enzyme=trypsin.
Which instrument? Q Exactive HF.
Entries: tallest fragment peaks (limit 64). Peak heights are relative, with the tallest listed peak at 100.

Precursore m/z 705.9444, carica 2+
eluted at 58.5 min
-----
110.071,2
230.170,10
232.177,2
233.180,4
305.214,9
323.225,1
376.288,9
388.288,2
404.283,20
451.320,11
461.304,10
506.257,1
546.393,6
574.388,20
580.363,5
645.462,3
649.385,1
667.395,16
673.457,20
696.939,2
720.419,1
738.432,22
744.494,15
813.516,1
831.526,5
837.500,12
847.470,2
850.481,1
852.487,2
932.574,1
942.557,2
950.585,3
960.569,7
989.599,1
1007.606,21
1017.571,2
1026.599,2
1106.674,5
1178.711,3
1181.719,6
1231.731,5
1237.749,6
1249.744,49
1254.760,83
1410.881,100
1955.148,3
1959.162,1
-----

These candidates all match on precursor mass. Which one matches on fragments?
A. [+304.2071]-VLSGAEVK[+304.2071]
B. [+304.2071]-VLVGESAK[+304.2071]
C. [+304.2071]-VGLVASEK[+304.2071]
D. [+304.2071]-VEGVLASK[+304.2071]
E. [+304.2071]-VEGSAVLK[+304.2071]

[+304.2071]-VGLVASEK[+304.2071], labeled C. How many b and y ions does each candidate match? 4 for A, 6 for B, 14 for C, 4 for D and 5 for E.

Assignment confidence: 99%
Fragment ions:
- 305.214: whole tag
- 376.288: a1
- 404.283: b1
- 451.320: y1
- 461.304: b2
- 546.393: a3
- 574.388: b3
- 580.363: y2
- 645.462: a4
- 649.385: y3-H2O
- 667.395: y3
- 673.457: b4
- 696.939: precursor-H2O++
- 720.419: y4-H2O
- 738.432: y4
- 744.494: b5
- 813.516: b6-H2O
- 831.526: b6
- 837.500: y5
- 932.574: y6-H2O
- 942.557: b7-H2O
- 950.585: y6
- 960.569: b7
- 989.599: y7-H2O
- 1007.606: y7
- 1410.881: precursor